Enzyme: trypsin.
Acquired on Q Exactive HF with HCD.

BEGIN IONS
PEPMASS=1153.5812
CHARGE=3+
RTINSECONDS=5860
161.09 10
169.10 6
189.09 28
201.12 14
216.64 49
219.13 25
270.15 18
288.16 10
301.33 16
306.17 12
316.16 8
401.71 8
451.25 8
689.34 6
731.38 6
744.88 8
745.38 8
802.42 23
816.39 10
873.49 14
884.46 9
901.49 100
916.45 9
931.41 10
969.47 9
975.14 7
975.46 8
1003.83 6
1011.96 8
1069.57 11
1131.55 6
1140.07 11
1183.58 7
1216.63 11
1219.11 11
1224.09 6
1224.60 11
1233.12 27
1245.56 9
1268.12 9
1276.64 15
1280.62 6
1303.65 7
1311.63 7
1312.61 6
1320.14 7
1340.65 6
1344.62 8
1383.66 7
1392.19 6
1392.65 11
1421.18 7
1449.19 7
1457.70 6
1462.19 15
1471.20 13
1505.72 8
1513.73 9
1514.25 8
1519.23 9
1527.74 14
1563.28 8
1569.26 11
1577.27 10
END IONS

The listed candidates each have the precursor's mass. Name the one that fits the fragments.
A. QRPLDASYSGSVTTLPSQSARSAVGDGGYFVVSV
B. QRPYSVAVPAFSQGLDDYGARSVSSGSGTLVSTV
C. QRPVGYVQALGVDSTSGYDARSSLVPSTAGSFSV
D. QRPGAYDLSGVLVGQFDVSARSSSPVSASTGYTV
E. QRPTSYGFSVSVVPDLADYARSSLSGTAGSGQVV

The answer is B, QRPYSVAVPAFSQGLDDYGARSVSSGSGTLVSTV.

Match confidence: very strong, 98%
Annotation: 901.49 [b8], 189.09 [int ST], 1233.12 [b23++], 219.13 [y2], 802.42 [b7], 1462.19 [b29-H2O++], 1276.64 [b24++], 201.12 [y2-H2O], 873.49 [a8], 1527.74 [b30++], 1471.20 [b29++], 306.17 [y3], 1224.60 [b23-NH3++], 1216.63 [b11], 1069.57 [b10], 1140.07 [b21++], 1577.27 [b31++], 288.16 [y3-H2O], 161.09 [int ST-CO], 916.45 [b17++], 1519.23 [b30-NH3++], 1268.12 [b24-NH3++], 884.46 [b8-NH3], 745.38 [b14++ isotope], 744.88 [b14++], 401.71 [b7++], 451.25 [b8++], 316.16 [int PAF], 1311.63 [b25-NH3++], 1383.66 [b27-NH3++], 1320.14 [b25++], 1449.19 [y30-NH3++], 1183.58 [b22++], 1131.55 [b21-NH3++], 169.10 [int PA], 1392.19 [b27++], 1224.09 [b23-H2O++], 1457.70 [y30++], 731.38 [b6]